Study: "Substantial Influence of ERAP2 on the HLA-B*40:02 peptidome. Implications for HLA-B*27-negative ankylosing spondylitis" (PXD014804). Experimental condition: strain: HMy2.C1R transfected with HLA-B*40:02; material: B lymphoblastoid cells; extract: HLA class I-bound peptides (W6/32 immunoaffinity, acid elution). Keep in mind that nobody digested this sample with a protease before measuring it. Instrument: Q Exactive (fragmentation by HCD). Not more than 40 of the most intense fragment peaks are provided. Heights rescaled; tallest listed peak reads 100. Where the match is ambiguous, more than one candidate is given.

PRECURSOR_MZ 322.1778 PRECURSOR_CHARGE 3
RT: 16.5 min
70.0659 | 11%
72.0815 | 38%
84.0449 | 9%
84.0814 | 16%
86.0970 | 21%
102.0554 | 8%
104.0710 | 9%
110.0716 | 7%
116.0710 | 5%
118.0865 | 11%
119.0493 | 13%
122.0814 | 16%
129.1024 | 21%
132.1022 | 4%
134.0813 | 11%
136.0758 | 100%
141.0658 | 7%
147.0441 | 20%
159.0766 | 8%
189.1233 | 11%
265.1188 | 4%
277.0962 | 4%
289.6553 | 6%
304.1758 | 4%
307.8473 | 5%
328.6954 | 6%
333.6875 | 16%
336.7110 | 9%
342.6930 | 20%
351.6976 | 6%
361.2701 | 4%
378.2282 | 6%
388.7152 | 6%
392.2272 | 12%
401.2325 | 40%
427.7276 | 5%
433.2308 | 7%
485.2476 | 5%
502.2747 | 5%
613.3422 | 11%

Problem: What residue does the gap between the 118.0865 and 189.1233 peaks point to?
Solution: It works out to 71.0368, which fits alanine (A) (residue mass 71.0371).

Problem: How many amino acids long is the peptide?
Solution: Number of residues: 8.

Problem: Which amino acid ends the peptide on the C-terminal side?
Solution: The residue is valine (V).

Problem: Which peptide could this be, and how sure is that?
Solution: YERAQKAV, probability 98%

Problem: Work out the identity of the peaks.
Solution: 118.0865 = y1; 189.1233 = y2; 336.7110 = y6²⁺; 401.2325 = y7²⁺; 392.2272 = y7-H2O²⁺; 265.1188 = a2; 485.2476 = int(ERAQ); 72.0815 = Imm-V; 84.0449 = Imm-E-H2O; 84.0814 = Imm-K-NH3; 102.0554 = Imm-E; 136.0758 = Imm-Y

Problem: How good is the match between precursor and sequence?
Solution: The deviation from the calculated m/z of 322.1785 is -2.3 ppm.